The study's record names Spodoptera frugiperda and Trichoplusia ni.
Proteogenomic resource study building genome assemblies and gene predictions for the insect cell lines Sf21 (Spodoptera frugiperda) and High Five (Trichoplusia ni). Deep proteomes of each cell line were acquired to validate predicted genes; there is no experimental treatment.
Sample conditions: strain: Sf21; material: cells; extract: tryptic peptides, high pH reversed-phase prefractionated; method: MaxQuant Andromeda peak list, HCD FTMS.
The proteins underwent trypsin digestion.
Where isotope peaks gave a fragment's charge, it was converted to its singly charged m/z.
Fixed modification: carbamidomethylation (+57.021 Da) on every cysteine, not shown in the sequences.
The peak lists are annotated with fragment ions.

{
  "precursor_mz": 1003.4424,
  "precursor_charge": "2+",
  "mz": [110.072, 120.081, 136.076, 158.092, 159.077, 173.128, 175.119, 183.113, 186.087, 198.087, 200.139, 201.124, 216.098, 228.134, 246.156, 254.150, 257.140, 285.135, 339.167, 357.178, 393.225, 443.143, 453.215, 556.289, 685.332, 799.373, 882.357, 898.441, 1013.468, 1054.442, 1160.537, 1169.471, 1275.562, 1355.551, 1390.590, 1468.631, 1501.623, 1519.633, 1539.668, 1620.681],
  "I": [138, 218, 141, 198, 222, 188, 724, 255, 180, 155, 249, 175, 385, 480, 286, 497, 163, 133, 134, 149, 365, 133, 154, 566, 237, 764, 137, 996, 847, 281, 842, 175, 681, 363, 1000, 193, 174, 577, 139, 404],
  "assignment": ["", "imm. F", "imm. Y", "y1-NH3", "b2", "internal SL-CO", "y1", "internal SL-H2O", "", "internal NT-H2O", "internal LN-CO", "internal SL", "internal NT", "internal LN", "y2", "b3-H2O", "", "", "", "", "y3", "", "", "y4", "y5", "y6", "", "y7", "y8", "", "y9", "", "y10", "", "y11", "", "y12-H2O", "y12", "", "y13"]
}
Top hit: ASLNTEDDFDVNEYFAR
Confidence: 99%
Also possible: nothing close
PTMs: none
Precursor mass error: +0.1 ppm
Matched intensity: 82%
Bonds covered: 14 of 16
Observed mass: 2004.870 Da